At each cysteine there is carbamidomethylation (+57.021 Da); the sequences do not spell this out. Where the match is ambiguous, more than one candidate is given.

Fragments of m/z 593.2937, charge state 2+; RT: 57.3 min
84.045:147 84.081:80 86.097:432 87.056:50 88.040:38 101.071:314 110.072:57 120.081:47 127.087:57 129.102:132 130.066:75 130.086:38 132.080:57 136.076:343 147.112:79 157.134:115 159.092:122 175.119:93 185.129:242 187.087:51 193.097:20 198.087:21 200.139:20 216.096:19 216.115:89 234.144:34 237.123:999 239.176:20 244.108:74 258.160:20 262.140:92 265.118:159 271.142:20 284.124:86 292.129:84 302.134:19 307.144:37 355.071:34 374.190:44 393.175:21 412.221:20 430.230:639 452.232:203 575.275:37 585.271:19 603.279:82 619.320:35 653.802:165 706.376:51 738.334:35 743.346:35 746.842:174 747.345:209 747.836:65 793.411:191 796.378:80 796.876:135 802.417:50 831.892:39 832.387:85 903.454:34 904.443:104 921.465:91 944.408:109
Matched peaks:
* 147.112 = y(1)
* 262.140 = y(2)
* 430.230 = y(4)
* 706.376 = y(6)
* 793.411 = y(7)
* 921.465 = y(8)
* 265.118 = b(2)
* 393.175 = b(3)
* 129.102 = y(1)-H2O
* 130.086 = y(1)-NH3
* 412.221 = y(4)-H2O
* 903.454 = y(8)-H2O
* 904.443 = y(8)-NH3
* 452.232 = y(8)-H2O++
* 575.275 = b(5)-H2O
* 237.123 = a(2)
* 198.087 = internal QS-H2O
* 216.096 = internal QS
* 284.124 = internal PAD
* 292.129 = internal YQ
* 84.045 = Q-NH3 immonium
* 84.081 = K-NH3 immonium
* 86.097 = L/I immonium
* 88.040 = D immonium
* 101.071 = Q immonium
* 136.076 = Y immonium
Best candidate: TYQSLYPADK
Reliability: 0.99
Chemical formula: C54H80N12O18
Calculated monoisotopic mass: 1184.5714 Da
Matched intensity: 62%
Bonds covered: 6 of 9
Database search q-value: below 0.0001
Measured neutral mass: 1184.573 Da
Order taken from the database: T1-Y2, L5-Y6, P7-A8

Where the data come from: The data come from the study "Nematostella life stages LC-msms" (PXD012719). The material is from Nematostella vectensis. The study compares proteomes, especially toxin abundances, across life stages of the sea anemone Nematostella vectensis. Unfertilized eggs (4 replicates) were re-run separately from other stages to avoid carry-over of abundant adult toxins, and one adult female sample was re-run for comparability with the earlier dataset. The proteins had been digested by trypsin. The fragmentation method was HCD, and the measurements were made on Q Exactive.